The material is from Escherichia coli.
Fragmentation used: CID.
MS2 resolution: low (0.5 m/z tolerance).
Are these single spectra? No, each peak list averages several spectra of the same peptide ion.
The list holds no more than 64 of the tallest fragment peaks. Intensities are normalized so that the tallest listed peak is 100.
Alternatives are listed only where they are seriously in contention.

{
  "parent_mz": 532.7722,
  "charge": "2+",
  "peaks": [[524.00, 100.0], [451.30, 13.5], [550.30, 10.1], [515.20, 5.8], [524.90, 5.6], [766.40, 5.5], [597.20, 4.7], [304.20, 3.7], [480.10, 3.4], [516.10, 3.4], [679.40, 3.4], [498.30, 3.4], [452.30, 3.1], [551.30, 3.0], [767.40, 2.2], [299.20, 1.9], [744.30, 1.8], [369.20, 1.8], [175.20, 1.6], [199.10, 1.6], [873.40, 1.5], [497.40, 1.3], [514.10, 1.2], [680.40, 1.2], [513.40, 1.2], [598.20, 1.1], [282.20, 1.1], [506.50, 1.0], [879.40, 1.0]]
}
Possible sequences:
1. QGLSEVFER | 99%
Species: Escherichia coli
Explained peaks:
  304.20 y2
  451.30 y3
  550.30 y4
  679.40 y5
  766.40 y6
  299.20 b3
  515.20 b5
  282.20 b3-NH3
  498.30 b5-NH3
  597.20 b6-NH3
  524.00 precursor-H2O 2+
  452.30 y3 isotope
  551.30 y4 isotope
  598.20 b6-NH3 isotope
  680.40 y5 isotope
  767.40 y6 isotope